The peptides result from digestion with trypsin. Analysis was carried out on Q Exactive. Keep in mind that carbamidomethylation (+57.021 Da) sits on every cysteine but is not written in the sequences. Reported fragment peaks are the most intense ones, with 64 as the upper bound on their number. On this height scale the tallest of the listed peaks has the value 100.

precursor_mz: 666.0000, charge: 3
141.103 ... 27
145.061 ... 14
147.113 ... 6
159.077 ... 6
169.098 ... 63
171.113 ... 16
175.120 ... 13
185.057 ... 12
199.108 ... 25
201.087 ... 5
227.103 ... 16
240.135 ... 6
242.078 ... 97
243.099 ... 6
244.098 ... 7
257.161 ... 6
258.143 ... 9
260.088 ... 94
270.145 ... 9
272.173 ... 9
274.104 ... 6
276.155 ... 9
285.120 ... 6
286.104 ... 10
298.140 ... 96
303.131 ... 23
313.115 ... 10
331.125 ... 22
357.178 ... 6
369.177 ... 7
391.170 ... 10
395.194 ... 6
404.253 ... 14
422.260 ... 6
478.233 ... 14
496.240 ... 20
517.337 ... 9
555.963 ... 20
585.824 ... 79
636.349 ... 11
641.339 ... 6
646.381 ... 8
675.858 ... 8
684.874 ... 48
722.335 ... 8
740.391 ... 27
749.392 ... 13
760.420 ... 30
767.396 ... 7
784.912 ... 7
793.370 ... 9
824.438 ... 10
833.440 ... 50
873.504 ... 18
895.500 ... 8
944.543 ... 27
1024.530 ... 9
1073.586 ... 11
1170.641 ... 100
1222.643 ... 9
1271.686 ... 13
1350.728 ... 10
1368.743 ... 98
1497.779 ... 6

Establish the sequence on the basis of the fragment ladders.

From precursor m/z 666.0000 and charge 3+, the neutral mass comes to 1994.978 Da.

y ladder from the C-terminus, baseline water + proton = 19.018:
y1 147.113: +128.095 = K
y2 276.155: +129.042 = E
y3 404.253: +128.098 = K
y4 517.337: +113.084 = L/I
y5 646.381: +129.044 = E
y6 760.420: +114.039 = N
y7 873.504: +113.084 = L/I
y8 944.543: +71.039 = A
y9 1073.586: +129.043 = E
y10 1170.641: +97.055 = P
y11 1271.686: +101.045 = T
y12 1368.743: +97.057 = P
y13 1497.779: +129.036 = E
Intact peptide (MH+) less the final y ion: 498.21 = an unread stretch

b ions read from the N-terminal end; the starting point is a proton (1.007):
b2 145.061: +144.054 = a gap that could be G + S
b3 260.088: +115.027 = D
b4 331.125: +71.037 = A

Given the precursor mass, the b ion at 331.125 and the y ion at 1497.779 break bonds that are 168.09 apart: a gap that could be A + P

Combined: <gap 144.054>DA<gap 168.09>EPTPEALNELKEK. These steps give only the mass of each gap. Each L may be isoleucine.

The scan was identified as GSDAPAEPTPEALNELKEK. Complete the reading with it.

144.054: GS, 144.053 by calculation
168.09: PA, 168.090 by calculation
Total: 1994.980 Da calculated, 1994.978 Da from the precursor.

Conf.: 0.99
Labelled peaks:
141.10 → int. AP-CO
145.06 → b2
147.11 → y1
169.10 → int. AP
171.11 → int. PT-CO
199.11 → int. PT
201.09 → int. AE
227.10 → int. EP
240.14 → int. APA
242.08 → b3-H2O
258.14 → y2-H2O
260.09 → b3
274.10 → int. SDA
276.16 → y2
298.14 → int. PAE
303.13 → a4
313.12 → b4-H2O
331.13 → b4
357.18 → int. LNE
369.18 → int. APAE
395.19 → int. PAEP
404.25 → y3
496.24 → int. PAEPT
517.34 → y4
585.82 → y10^2
636.35 → y11^2
646.38 → y5
684.87 → y12^2
740.39 → y13-H2O^2
749.39 → y13^2
760.42 → y6
784.91 → y14^2
824.44 → y15-H2O^2
833.44 → y15^2
873.50 → y7
944.54 → y8
1073.59 → y9
1170.64 → y10
1271.69 → y11
1350.73 → y12-H2O
1368.74 → y12
1497.78 → y13